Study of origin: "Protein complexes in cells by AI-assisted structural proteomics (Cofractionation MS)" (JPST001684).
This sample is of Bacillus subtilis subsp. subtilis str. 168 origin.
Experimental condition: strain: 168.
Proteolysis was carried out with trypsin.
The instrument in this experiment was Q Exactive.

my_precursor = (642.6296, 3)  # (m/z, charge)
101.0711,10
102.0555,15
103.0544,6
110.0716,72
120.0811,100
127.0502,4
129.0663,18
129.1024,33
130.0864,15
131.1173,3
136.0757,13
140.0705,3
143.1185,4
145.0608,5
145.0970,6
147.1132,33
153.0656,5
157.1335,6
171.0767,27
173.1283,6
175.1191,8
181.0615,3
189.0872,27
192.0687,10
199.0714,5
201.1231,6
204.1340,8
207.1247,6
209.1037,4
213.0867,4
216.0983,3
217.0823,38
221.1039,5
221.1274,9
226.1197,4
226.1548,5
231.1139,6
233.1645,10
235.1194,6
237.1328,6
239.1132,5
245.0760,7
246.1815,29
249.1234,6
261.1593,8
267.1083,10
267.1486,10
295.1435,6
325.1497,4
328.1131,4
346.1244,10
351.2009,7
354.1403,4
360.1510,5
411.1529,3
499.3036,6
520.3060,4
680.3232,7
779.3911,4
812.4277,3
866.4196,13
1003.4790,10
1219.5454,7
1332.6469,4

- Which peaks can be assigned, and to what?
  Imm-E at 102.0555 | Imm-H at 110.0716 | Imm-F at 120.0811 | y1-H2O at 129.1024 | y1-NH3 at 130.0864 | y1 at 147.1132 | IS-CO internal at 173.1283 | a2 at 189.0872 | b2-H2O at 199.0714 | IS internal at 201.1231 | b2 at 217.0823 | TF-CO internal at 221.1274 | TF-H2O internal at 231.1139 | FI-CO internal at 233.1645 | EH-CO internal at 239.1132 | DE internal at 245.0760 | y2 at 246.1815 | TF internal at 249.1234 | FI internal at 261.1593 | EH internal at 267.1083 | b3-H2O at 328.1131 | b3 at 346.1244 | SEH internal at 354.1403 | y6 at 680.3232 | y7 at 779.3911 | y8 at 866.4196 | y9 at 1003.4790 | y11 at 1219.5454 | y12 at 1332.6469

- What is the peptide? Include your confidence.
  TDETFISEHSVGFDDVK (0.99)

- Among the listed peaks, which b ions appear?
  b2 and b3.

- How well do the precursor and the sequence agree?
  The theoretical value, m/z 642.6303, yields a relative error of -1.1 ppm.

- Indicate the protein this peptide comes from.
  Probable oxidoreductase YyaE (yyaE, P37519), residues 233 to 249.

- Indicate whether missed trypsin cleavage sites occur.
  No site was missed.